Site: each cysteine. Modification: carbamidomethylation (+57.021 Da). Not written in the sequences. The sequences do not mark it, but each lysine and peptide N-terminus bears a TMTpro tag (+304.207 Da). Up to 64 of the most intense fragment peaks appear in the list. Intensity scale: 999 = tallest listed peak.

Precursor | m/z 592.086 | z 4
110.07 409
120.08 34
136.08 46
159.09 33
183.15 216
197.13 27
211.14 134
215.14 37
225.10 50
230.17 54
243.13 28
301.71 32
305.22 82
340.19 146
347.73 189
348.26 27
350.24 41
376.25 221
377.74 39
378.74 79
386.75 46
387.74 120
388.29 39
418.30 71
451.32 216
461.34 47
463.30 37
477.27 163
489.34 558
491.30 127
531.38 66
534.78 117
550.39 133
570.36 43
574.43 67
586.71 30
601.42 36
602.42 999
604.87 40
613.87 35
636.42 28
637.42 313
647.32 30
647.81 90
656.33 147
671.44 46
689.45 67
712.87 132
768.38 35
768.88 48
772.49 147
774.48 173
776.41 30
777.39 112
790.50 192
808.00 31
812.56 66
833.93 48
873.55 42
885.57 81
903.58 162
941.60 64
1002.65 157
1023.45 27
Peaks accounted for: 602.42 (b3), 489.34 (b2), 376.25 (b1), 451.32 (y1), 183.15 (int LP-CO), 347.73 (y3++), 477.27 (y6++), 656.33 (y9++), 340.19 (int PLE), 211.14 (int LP), 712.87 (y10++), 534.78 (y7++), 777.39 (y11++), 647.81 (y9-NH3++), 305.22 (intact tag), 574.43 (a3), 812.56 (b5), 941.60 (b6), 833.93 (y12++), 768.88 (y11-NH3++), 461.34 (a2), 215.14 (int LE-CO), 768.38 (y11-H2O++), 647.32 (y9-H2O++), 243.13 (int LE), 348.26 (a1)
Peptide call: ALLPLELQDDGSDSRK
Match probability: 0.99
Formula: C90[13C]14H175N23[15N]4O34; Theoretical neutral mass: 2364.3146 Da; Cleavages seen: 11 of 15; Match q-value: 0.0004; Taxon: Homo sapiens; Neutral mass: 2364.315 Da; Residues whose order the peaks leave open: Q8-D9, G11-D13, S14-R15

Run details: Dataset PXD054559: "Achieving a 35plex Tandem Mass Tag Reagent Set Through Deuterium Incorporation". The sample was obtained from Homo sapiens. Recorded for this sample: material: cells. Proteolysis: trypsin. The spectra were recorded with HCD fragmentation.